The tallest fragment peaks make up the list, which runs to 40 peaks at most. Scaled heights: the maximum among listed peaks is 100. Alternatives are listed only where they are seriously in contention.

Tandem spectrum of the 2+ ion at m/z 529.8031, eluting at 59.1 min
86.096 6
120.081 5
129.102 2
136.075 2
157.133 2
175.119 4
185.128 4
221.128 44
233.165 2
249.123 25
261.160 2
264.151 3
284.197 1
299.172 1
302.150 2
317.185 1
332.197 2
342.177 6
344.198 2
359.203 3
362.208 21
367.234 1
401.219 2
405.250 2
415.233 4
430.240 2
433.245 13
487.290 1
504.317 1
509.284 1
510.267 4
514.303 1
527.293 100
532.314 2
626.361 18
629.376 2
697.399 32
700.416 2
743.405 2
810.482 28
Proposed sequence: TFLAVPAPSR
Match probability: 99%
Molecular formula: C49H79N13O13 | Calculated mass: 1057.5920 Da | Intensity explained: 95% | Backbone bonds with an ion: 7 of 9 | Order not shown by the fragments: T1-F2, P8-S9
Fragment ions: imm. L/I = 86.10 | imm. F = 120.08 | int(LA-CO) = 157.13 | y1 = 175.12 | int(LA) = 185.13 | a2 = 221.13 | int(FL-CO) = 233.17 | b2 = 249.12 | int(FL) = 261.16 | y5++ = 264.15 | int(LAV) = 284.20 | int(FLA) = 332.20 | y3-NH3 = 342.18 | b3-H2O = 344.20 | y3 = 359.20 | b3 = 362.21 | a4 = 405.25 | b4-H2O = 415.23 | y4 = 430.24 | b4 = 433.25 | a5 = 504.32 | y5-H2O = 509.28 | y5-NH3 = 510.27 | b5-H2O = 514.30 | y5 = 527.29 | b5 = 532.31 | y6 = 626.36 | y7 = 697.40 | y8 = 810.48

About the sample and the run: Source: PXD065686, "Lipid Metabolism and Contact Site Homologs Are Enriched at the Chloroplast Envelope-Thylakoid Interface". Sampled organism(s): Lathyrus oleraceus. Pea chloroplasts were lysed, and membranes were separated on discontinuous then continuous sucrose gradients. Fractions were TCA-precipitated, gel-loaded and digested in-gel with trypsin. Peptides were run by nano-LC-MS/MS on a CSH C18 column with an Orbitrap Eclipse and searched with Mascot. The sample: material: chloroplast membrane fraction; extract: sucrose gradient membrane fraction, in-gel tryptic digest. The peptides come from proteins digested with trypsin. The mass spectrometer was Orbitrap Eclipse.